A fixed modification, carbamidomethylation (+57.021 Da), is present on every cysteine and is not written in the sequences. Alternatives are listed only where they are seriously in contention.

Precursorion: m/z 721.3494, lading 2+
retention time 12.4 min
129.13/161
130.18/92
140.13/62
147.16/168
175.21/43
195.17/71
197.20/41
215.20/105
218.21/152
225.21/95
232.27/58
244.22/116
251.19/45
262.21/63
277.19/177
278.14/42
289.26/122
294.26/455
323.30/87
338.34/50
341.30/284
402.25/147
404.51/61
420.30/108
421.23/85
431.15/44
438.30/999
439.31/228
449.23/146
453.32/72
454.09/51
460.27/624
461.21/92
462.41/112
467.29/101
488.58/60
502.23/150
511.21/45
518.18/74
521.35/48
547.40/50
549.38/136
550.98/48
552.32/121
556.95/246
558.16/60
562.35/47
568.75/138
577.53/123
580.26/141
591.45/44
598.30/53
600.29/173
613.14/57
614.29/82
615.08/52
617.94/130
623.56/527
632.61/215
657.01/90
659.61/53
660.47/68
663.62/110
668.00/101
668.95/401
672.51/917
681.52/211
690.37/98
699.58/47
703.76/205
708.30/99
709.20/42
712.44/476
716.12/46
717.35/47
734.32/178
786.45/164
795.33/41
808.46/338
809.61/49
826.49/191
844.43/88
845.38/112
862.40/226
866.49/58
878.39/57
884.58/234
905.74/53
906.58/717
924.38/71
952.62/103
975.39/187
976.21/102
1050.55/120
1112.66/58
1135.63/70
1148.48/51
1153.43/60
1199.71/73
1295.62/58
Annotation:
m/z 147.16: y1+ +K
m/z 218.21: y2+ +A
m/z 289.26: y3+ +A
m/z 518.18: y5+ +ND
m/z 734.32: y7+ +SE
m/z 862.40: y8+ +Q
m/z 975.39: y9+ +L
m/z 1112.66: y10+ +H
m/z 556.95: y10++
m/z 1199.71: y11+ +S
m/z 600.29: y11++
m/z 657.01: y12++ +L
m/z 467.29: b4+
m/z 580.26: b5+ +L
m/z 708.30: b6+ +Q
m/z 795.33: b7+ +S
m/z 924.38: b8+ +E
m/z 1153.43: b10+ +ND
m/z 129.13: y1-H2O+
m/z 717.35: y7-NH3+
m/z 844.43: y8-H2O+
m/z 845.38: y8-NH3+
m/z 225.21: b2-H2O+
m/z 449.23: b4-H2O+
m/z 562.35: b5-H2O+
m/z 690.37: b6-H2O+
m/z 1135.63: b10-H2O+
m/z 215.20: a2+
m/z 552.32: a5+
m/z 712.44: p-H2O++
m/z 709.20: b6+ 13C
m/z 976.21: y9+ 13C
Peptide: ELSHLQSENDAAK (99%)
Modifications: none
Chemical formula: C59H96N18O24
Calculated monoisotopic mass: 1440.6845 Da
Precursor mass error: -0.2 ppm
Intensity explained: 27%
Order not fixed by the main ion series: N9-D10

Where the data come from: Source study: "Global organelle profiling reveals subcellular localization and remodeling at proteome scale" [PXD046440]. The study covers Homo sapiens and Human coronavirus OC43. Sample conditions: strain: HEK293; material: cells. Cleavage enzyme: trypsin. Tandem mass spectra were obtained on Orbitrap Fusion Lumos by means of HCD fragmentation. The fragment scans are low resolution (about ±0.5 m/z).